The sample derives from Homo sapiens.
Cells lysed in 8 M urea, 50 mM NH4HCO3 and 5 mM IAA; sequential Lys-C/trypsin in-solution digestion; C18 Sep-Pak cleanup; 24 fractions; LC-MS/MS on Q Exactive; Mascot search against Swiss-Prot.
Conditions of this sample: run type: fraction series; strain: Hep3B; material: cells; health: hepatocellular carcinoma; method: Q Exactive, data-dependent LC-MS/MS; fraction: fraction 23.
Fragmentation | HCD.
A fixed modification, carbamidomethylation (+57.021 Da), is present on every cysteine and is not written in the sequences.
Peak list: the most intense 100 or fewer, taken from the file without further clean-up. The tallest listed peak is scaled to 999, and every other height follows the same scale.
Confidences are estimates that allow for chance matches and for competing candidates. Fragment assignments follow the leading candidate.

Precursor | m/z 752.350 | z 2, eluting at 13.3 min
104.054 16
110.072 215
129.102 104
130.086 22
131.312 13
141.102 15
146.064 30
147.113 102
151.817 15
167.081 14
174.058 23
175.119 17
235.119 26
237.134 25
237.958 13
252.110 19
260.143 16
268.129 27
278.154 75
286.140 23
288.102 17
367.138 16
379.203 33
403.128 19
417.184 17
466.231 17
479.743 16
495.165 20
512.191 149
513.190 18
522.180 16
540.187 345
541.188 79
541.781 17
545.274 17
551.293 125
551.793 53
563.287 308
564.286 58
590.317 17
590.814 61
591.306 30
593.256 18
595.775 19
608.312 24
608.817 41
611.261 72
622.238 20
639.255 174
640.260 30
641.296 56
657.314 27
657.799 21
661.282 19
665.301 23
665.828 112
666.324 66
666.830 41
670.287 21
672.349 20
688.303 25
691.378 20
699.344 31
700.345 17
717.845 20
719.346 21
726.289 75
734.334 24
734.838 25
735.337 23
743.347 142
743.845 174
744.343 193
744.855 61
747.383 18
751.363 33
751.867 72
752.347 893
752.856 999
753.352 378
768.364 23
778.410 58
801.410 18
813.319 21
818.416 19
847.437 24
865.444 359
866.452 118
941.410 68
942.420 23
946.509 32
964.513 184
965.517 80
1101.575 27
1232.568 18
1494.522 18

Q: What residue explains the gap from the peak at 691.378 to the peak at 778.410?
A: It works out to 87.032, which fits serine (S) (residue mass 87.032).

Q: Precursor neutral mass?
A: (m/z − 1.00728) × 2 = 1502.685 Da.

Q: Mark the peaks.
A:
147.113 → y1
278.154 → y2
379.203 → y3
466.231 → y4
563.287 → y5
691.378 → y6
778.410 → y7
865.444 → y8
964.513 → y9
1101.575 → y10
551.293 → y10^2
608.312 → y11^2
540.187 → b4
639.255 → b5
726.289 → b6
813.319 → b7
941.410 → b8
129.102 → y1-H2O
130.086 → y1-NH3
260.143 → y2-H2O
545.274 → y5-H2O
847.437 → y8-H2O
946.509 → y9-H2O
522.180 → b4-H2O
622.238 → b5-NH3
670.287 → b12-H2O^2
743.347 → p-H2O^2
743.845 → p-NH3^2
237.134 → int HV
252.110 → int NH
268.129 → int PST-H2O
286.140 → int PST
104.054 → M immonium
110.072 → H immonium
541.188 → b4 M+1
551.793 → y10^2 M+1
564.286 → y5 M+1
640.260 → b5 M+1
744.343 → p-NH3^2 M+1
866.452 → y8 M+1
942.420 → b8 M+1
965.517 → y9 M+1

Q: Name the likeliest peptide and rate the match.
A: (carb)-MNNHVSSKPSTMK
Est. probability: 90%

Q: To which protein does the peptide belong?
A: Fatty acid CoA ligase Acsl3 (ACSL3, O95573), residues 1 to 13.